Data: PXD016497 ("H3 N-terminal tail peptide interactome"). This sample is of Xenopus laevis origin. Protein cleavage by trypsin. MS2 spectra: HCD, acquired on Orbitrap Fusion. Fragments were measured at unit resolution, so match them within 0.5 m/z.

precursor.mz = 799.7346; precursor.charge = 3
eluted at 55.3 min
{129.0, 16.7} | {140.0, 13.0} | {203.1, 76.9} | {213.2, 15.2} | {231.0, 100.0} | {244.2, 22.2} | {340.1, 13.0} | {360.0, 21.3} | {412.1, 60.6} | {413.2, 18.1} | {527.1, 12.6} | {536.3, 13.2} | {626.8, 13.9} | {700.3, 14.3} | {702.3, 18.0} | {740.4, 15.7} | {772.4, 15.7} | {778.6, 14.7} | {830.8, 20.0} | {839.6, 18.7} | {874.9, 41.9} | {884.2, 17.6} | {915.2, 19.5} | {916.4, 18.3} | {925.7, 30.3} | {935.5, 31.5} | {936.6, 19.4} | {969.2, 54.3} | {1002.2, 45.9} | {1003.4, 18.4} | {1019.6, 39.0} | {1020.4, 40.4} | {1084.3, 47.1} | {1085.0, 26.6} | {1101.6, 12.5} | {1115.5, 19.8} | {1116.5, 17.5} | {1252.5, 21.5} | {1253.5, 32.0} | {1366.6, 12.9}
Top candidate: TEETSTAQALIHLSGSASSNPPAK (confidence 0.99)
Mods: none
Elemental formula: C100H165N29O39
Calculated mass: 2396.1819 Da
Matched intensity: 66%
Order taken from the database: T1-E2, Q8-A9, S14-A17, S18-N20, P21-K24
Explained peaks:
  129.0 y1-H2O
  203.1 a2
  231.0 b2
  360.0 b3
  412.1 y4
  413.2 y4 13C
  626.8 y13 2+
  700.3 y7
  740.4 y15 2+
  839.6 y17 2+
  874.9 y18 2+
  916.4 y19-H2O 2+
  925.7 y19 2+
  969.2 y20 2+
  1002.2 y11
  1003.4 y11 13C
  1019.6 y21 2+
  1084.3 y22 2+
  1115.5 y12
  1116.5 y12 13C
  1252.5 y13